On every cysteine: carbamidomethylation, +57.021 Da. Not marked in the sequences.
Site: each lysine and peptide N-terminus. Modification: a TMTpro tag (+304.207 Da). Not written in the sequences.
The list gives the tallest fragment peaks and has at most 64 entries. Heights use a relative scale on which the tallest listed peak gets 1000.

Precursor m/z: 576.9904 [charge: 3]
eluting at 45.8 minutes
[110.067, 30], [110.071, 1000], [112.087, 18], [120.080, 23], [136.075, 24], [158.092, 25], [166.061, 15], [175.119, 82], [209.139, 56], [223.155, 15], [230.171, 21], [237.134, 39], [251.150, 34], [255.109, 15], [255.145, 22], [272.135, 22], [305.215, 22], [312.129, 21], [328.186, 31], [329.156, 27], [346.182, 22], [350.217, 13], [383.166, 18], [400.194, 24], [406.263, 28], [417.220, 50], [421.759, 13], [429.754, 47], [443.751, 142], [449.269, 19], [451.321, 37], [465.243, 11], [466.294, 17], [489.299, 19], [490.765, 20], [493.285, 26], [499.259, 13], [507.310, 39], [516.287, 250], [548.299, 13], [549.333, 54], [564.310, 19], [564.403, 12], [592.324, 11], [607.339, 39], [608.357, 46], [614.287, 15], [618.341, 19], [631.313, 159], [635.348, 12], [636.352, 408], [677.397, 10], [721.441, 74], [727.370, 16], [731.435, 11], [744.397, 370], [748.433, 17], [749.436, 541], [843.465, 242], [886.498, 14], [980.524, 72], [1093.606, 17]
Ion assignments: 175.12 is y1+ | 346.18 is y3+ | 417.22 is y4+ | 516.29 is y5+ | 631.31 is y6+ | 744.40 is y7+ | 843.47 is y8+ | 980.52 is y9+ | 490.77 is y9++ | 1093.61 is y10+ | 406.26 is b1+ | 507.31 is b2+ | 636.35 is b3+ | 749.44 is b4+ | 886.50 is b5+ | 443.75 is b5++ | 493.29 is b6++ | 607.34 is b8++ | 158.09 is y1-NH3+ | 272.14 is y2-NH3+ | 329.16 is y3-NH3+ | 400.19 is y4-NH3+ | 499.26 is y5-NH3+ | 614.29 is y6-NH3+ | 727.37 is y7-NH3+ | 489.30 is b2-H2O+ | 618.34 is b3-H2O+ | 608.36 is a3+ | 721.44 is a4+ | 209.14 is int(HV-CO) | 223.16 is int(LH-CO) | 237.13 is int(HV) | 251.15 is int(LH) | 328.19 is int(VLD) | 350.22 is int(LHV) | 465.24 is int(HVLD) | 110.07 is imm. H | 112.09 is imm. R-NH3 | 305.22 is tag ion
Sequences that fit: {"TTELHVLDVAGNR": "confident, 99%"}
Modifications: only the fixed ones; Elemental formula: C68[13C]7H126N20[15N]2O24; Theoretical neutral mass: 1727.9491 Da; Error: +0.2 ppm; Share of listed intensity explained: 89%; Protein match: Protein scribble homolog (SCRIB, Q14160); Location: 357-369; Neutral mass: 1727.949 Da; Peptide ends: one end was not made by the enzyme; Order taken from the database: G11-N12

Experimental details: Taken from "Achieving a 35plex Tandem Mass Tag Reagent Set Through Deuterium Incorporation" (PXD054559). The sample material stems from Homo sapiens. Proteins were cut into peptides with trypsin. The method of fragmentation was HCD.